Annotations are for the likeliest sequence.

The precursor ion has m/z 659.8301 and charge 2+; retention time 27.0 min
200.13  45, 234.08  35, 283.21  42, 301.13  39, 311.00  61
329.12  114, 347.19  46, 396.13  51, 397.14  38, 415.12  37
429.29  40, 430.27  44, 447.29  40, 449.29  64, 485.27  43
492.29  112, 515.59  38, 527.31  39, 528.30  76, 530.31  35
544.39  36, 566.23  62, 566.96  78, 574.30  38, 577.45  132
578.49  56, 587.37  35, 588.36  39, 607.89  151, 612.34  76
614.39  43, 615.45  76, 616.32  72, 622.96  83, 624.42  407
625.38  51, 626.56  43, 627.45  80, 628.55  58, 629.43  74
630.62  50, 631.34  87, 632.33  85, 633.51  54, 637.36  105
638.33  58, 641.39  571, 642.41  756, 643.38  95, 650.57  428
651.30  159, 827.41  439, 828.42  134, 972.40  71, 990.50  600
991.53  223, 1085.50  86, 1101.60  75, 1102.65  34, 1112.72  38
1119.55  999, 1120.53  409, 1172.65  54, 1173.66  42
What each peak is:
200.13,b2+
234.08,y2+
301.13,a3+
329.12,b3+
347.19,y3+
492.29,b4+
577.45,y5+
578.49,y5+ isotope
624.42,y10++
637.36,b5-H2O+
650.57,p-H2O++
827.41,y7+
828.42,y7+ isotope
972.40,b8+
990.50,y8+
991.53,y8+ isotope
1085.50,b9+
1101.60,y9-H2O+
1102.65,y9-H2O+ isotope
1119.55,y9+
1120.53,y9+ isotope
1172.65,b10+
1173.66,b10+ isotope
Proposed peptide: AKEYYSTELSK
P(correct): 0.99
Chemical formula: C59H91N13O21 | Calculated monoisotopic mass: 1317.6452 Da | Precursor mass error: +0.3 ppm | Share of listed intensity explained: 56% | Bond coverage: 8 of 10 | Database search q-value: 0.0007 | Organism: Butyrivibrio fibrisolvens

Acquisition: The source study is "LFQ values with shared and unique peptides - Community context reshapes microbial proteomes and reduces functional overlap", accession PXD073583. Recorded for this sample: medium: YCFA medium. The peptides result from digestion with trypsin. Fragmentation = CID. Fragment masses are of low resolution, good to about 0.5 m/z.